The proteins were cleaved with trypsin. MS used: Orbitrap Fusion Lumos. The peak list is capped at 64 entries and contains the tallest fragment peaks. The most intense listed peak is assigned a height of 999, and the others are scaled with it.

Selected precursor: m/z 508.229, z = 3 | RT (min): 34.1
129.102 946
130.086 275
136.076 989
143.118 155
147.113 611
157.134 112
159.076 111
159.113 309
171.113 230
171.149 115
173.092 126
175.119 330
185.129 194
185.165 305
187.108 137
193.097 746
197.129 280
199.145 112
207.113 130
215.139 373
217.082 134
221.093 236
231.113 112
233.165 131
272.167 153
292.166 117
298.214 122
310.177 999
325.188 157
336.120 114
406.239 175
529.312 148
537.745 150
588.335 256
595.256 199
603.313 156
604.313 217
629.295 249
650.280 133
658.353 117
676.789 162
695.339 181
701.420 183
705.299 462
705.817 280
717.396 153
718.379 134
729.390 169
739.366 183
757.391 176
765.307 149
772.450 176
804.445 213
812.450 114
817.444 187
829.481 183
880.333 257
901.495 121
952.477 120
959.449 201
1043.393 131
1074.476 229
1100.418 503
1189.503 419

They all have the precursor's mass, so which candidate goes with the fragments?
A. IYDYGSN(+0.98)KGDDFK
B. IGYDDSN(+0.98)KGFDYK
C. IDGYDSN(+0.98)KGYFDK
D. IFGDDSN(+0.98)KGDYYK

Final answer: B, IGYDDSN(+0.98)KGFDYK. Totals of matched b and y ions: 2 for A, 12 for B, 7 for C and 3 for D.

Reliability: good, 95%
Ions assigned: 147.113 y1, 310.177 y2, 629.295 y5, 757.391 y6, 959.449 y8, 1074.476 y9, 537.745 y9²⁺, 1189.503 y10, 595.256 y10²⁺, 676.789 y11²⁺, 705.299 y12²⁺, 171.113 b2, 129.102 y1-H2O, 130.086 y1-NH3, 292.166 y2-H2O, 143.118 a2, 336.120 GYD internal, 136.076 Imm-Y